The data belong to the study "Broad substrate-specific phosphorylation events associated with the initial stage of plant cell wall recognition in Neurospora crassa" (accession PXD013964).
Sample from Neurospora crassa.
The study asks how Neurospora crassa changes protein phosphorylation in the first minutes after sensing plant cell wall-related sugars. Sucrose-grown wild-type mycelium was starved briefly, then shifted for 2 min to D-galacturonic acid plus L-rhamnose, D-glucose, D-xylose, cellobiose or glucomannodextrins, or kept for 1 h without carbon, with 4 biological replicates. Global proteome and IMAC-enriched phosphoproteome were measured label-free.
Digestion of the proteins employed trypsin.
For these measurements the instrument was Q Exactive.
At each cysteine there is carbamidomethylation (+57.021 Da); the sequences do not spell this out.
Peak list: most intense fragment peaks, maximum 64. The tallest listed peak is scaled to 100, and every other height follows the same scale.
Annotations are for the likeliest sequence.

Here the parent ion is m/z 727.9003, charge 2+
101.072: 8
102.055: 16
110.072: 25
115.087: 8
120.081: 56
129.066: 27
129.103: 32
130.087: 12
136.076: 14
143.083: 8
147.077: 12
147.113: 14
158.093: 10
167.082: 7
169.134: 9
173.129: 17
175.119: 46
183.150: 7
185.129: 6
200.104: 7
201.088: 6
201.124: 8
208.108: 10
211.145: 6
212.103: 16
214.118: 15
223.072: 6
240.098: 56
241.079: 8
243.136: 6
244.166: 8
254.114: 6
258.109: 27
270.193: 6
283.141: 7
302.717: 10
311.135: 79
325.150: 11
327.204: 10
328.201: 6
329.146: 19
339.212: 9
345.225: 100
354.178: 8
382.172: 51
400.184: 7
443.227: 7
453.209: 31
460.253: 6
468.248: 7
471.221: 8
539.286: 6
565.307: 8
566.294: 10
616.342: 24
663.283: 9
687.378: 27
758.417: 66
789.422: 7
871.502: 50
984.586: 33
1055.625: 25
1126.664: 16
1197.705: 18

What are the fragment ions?
ion	m/z
y1 +R	175.119
y3 +GL	345.225
y4 +D	460.253
y6 +GV	616.342
y7 +A	687.378
y8 +A	758.417
y9 +I	871.502
y10 +L	984.586
y11 +A	1055.625
y12 +A	1126.664
y13 +A	1197.705
b2 +EQ	258.109
b3 +A	329.146
b4 +A	400.184
b5 +A	471.221
y1-NH3	158.093
y2-H2O	270.193
y3-NH3	328.201
y4-NH3	443.227
b2-H2O	240.098
b3-H2O	311.135
b4-H2O	382.172
b5-H2O	453.209
b6-H2O	566.294
a1	102.055
int. AA-CO	115.087
int. AG	129.066
int. AA	143.083
int. AL	185.129
int. QA	200.104
int. AAA	214.118
int. AAAL	327.204
immonium Q	101.072

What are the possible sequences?
EQAAALIAAGVDGLR - very strong, 99%

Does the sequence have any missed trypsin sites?
Zero.